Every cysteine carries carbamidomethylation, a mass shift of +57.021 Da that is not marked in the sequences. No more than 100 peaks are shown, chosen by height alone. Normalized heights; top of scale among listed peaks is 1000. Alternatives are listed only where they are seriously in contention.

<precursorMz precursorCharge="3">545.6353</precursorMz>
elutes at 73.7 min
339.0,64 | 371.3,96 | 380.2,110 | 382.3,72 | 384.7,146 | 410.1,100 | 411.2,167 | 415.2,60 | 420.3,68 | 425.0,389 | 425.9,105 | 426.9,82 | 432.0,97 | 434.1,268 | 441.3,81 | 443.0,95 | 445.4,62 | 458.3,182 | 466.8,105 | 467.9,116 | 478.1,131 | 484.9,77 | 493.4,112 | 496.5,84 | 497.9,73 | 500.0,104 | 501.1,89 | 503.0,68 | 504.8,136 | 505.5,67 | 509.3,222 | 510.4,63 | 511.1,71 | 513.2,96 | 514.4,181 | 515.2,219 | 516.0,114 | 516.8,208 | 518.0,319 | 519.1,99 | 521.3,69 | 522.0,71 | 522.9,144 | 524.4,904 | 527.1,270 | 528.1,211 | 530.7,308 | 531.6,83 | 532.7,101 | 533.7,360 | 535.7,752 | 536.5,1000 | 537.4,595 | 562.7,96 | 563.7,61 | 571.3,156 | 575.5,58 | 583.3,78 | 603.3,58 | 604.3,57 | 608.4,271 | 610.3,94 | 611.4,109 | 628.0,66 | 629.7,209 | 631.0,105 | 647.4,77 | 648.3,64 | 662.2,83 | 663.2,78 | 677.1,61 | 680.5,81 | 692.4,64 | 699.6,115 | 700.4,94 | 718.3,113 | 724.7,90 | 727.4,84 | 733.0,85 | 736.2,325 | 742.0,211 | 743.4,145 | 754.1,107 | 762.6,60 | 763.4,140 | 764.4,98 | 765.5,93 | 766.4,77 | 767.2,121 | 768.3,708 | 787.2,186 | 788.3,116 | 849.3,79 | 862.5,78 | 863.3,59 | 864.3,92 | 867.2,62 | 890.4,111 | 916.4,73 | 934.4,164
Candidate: APAVATVGSICDLNLK[+6.0201]
Posterior probability: 0.99
Also possible: -
Error: +2.2 ppm; Share of listed intensity explained: 13%; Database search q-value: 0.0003; Measured neutral mass: 1633.884 Da
Ion assignments: {"768.3": "y6", "608.4": "y5", "742.0": "b15 2+", "514.4": "b11 2+", "493.4": "y4", "380.2": "y3", "410.1": "b5", "513.2": "y9 2+", "610.3": "b7", "484.9": "y8 2+"}

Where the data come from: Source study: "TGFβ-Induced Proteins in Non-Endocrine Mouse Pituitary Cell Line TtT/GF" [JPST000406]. The sample derives from Mus musculus. Recorded for this sample: strain: TtT/GF; material: cultured cells; silac mix: vehicle (light) and TGFβ (heavy); fraction: fraction 13. The peptides result from digestion with trypsin. Measurements were performed with LTQ Orbitrap as the instrument. Fragments were measured at unit resolution, so match them within 0.5 m/z.